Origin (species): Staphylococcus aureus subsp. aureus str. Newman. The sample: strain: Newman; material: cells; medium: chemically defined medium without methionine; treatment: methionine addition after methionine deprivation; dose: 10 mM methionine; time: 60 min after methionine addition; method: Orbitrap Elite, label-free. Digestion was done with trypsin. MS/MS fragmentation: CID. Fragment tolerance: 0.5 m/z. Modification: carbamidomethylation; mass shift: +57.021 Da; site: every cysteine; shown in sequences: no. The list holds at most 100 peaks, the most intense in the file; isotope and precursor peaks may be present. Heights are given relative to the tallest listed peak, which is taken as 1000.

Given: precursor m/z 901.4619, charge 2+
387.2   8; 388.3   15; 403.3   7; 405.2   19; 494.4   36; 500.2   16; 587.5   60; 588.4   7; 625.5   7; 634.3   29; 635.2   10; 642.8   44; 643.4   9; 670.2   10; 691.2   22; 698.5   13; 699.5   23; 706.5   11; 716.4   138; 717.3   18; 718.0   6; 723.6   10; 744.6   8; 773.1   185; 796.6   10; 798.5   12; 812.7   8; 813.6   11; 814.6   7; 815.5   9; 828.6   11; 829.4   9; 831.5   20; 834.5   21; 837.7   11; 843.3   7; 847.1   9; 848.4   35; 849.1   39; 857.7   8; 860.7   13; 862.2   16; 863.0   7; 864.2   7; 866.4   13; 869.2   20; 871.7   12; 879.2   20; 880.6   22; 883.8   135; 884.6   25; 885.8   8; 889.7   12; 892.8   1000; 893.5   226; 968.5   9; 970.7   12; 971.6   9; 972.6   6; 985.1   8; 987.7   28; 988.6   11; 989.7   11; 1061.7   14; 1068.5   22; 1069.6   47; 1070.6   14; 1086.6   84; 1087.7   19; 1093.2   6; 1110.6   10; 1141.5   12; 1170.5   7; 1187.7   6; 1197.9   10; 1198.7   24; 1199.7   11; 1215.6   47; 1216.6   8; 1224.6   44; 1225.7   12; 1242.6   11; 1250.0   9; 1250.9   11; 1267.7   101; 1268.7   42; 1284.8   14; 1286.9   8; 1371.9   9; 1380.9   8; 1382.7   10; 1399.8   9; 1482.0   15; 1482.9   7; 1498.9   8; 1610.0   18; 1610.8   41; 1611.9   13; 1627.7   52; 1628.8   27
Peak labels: 587.5: y5; 716.4: y6; 987.7: y8; 494.4: y8++; 642.8: y11++; 773.1: y13++; 1086.6: b9; 1215.6: b10; 1627.7: b14; 1267.7: y11-NH3; 1068.5: b9-H2O; 1069.6: b9-NH3; 1198.7: b10-NH3; 1610.8: b14-NH3; 892.8: precursor-H2O++; 588.4: y5 isotope; 717.3: y6 isotope; 988.6: y8 isotope; 1070.6: b9-NH3 isotope; 1087.7: b9 isotope; 1199.7: b10-NH3 isotope; 1216.6: b10 isotope; 1611.9: b14-NH3 isotope; 1628.8: b14 isotope
Candidates:
* QEFIPAERDEALVER, probability 99%
Mods: none; Molecular formula: C78H124N22O27; Calculated monoisotopic mass: 1800.9006 Da; Error: +4.8 ppm; Matched intensity: 60%; Bond coverage: 6 of 14; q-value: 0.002; Protein: Polyribonucleotide nucleotidyltransferase (pnp, A6QGH3); Position in protein: 231-245; Observed mass: 1800.909 Da